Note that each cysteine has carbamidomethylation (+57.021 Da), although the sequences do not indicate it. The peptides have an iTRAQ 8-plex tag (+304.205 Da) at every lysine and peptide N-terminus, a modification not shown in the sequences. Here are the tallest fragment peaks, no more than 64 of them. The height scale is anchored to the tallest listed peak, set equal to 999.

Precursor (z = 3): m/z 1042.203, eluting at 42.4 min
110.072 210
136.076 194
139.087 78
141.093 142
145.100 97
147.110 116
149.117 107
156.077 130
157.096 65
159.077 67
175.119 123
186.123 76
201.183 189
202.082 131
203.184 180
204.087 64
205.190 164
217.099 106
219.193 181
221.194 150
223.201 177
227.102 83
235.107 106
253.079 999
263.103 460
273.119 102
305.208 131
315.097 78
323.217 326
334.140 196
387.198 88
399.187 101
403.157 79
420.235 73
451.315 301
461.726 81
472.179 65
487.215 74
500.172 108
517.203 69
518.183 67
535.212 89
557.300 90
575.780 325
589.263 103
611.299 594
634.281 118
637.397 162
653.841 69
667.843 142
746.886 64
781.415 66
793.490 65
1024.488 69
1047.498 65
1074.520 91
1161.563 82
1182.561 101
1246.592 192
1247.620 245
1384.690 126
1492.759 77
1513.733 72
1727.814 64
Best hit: HDHNNIDAILNAPETQDEGVWK (0.90)
Mods: only the fixed ones; Theoretical neutral mass: 3123.5835 Da; Intensity explained: 24%; Protein: Putative MOB kinase activator-like 4 (C7M84_010527, A0A3R7PGL3); Organism: Penaeus vannamei; Measured neutral mass: 3123.587 Da; Order not shown by the fragments: H1-D2, H3-N5, I6-D7, L10-A12, P13-E18, G19-V20
Peak identities:
611.299: b8 2+
575.780: b7 2+
451.315: y1
110.072: Imm-H
637.397: y2
667.843: b9 2+
399.187: int(APET)
557.300: b2
461.726: b5 2+
1492.759: y10
793.490: y4
746.886: y10 2+

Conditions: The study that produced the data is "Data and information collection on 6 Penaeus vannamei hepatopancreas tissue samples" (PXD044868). The sample was obtained from Penaeus vannamei. Experimental condition: material: hepatopancreas; treatment: white spot syndrome virus infection; time: 12 h post infection. Cleavage enzyme: trypsin. Spectra from Q Exactive HF.